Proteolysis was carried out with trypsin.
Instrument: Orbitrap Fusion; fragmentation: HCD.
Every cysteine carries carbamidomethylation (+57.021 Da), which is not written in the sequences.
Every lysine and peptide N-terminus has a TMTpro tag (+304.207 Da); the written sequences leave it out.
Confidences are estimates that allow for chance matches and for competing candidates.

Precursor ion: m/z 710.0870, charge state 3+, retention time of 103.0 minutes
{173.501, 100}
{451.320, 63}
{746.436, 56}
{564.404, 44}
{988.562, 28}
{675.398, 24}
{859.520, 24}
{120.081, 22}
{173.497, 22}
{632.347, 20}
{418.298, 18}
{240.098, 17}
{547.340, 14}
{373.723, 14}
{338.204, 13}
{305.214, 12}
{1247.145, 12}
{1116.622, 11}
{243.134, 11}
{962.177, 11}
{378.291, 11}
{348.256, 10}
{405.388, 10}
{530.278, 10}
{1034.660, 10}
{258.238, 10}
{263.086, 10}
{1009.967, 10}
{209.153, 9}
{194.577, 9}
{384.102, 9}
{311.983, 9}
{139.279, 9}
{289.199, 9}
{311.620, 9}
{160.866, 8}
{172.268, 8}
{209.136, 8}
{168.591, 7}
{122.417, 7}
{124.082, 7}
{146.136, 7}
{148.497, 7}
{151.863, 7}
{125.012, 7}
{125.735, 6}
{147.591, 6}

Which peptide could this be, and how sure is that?
LEQALEQFSTLLK
Match probability: 0.99

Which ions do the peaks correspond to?
imm(F) = 120.08, intact tag = 305.21, b1 = 418.30, y1 = 451.32, b2 = 547.34, y2 = 564.40, b3 = 675.40, b4 = 746.44, b5 = 859.52, b6 = 988.56, b7 = 1116.62

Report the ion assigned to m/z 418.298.
m/z 418.298: b1, the first residue (L), charge 1+.

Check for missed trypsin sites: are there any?
No.

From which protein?
Spectrin repeat containing nuclear envelope protein 1 (Syne1, A0ABK0LEP2), residues 2953 to 2965.

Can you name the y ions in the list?
y1 and y2.